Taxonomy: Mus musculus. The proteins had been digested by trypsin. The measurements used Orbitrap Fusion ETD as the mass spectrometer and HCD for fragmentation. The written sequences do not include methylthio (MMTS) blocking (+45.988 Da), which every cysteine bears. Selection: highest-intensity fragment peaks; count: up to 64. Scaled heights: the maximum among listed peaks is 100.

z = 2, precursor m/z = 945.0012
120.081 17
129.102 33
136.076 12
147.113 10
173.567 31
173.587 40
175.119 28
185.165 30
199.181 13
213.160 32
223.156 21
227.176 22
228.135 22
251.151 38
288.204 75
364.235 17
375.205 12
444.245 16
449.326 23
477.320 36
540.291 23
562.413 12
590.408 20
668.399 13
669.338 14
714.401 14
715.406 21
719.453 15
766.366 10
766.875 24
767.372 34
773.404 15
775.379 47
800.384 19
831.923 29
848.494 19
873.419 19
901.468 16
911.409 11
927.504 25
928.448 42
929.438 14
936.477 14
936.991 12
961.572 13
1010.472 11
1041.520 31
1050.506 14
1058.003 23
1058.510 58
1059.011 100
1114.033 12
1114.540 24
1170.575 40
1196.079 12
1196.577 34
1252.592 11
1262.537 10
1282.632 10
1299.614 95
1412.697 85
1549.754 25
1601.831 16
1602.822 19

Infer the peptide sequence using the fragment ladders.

For the precursor at m/z 945.0012 in charge state 2+, the neutral mass is 1887.988 Da.

y ions, from the C-terminus, starting at water plus a proton (19.018):
y1 175.119: +156.101 = R
y2 288.204: +113.085 = L/I
y4 540.291: +252.087 = a gap that fits D + H (order open)
y5 669.338: +129.047 = E
y6 800.384: +131.046 = M
y7 928.448: +128.064 = Q
y8 1041.520: +113.072 = L/I
y9 1170.575: +129.055 = E
y10 1299.614: +129.039 = E
y11 1412.697: +113.083 = L/I
y12 1549.754: +137.057 = H
Spacing between the final y ion and MH+: 339.24 = a gap, left open

Starting from a proton (1.007), the b series reads from the N-terminus:
b2 227.176: +226.169 = a mass that would fit L/I + L/I
b4 477.320: +250.144 = a gap that fits H + L/I (order open)
b5 590.408: +113.088 = L/I
b6 719.453: +129.045 = E
b7 848.494: +129.041 = E
b8 961.572: +113.078 = L/I

Given the precursor mass, the b ion at 227.176 and the y ion at 1549.754 break bonds that are 113.07 apart: L/I

These singly charged ions give only part of the sequence: <gap 226.169>LHLEELQME<gap 252.087>LR. L = Leu or Ile.

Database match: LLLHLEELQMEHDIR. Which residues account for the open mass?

226.169 = LL (calculated 226.168)
252.087 = HD (calculated 252.086)
The whole peptide comes to 1887.988 Da, against 1887.988 measured.

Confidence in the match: almost certain
Peak annotations:
y1 175.119
a2 199.181
int LH-CO 223.156
b2 227.176
int LH 251.151
y2 288.204
int LLH 364.235
a4 449.326
b4 477.320
y4 540.291
a5 562.413
b5 590.408
y5 669.338
b6 719.453
y12-H2O²⁺ 766.366
y12-NH3²⁺ 766.875
y12-NH3²⁺ M+1 767.372
y12²⁺ 775.379
y6 800.384
y13²⁺ 831.923
b7 848.494
y7-NH3 911.409
y7 928.448
p-NH3²⁺ 936.477
b8 961.572
y8 1041.520
y9 1170.575
y10 1299.614
y11 1412.697
y12 1549.754
b13 1601.831
b13 M+1 1602.822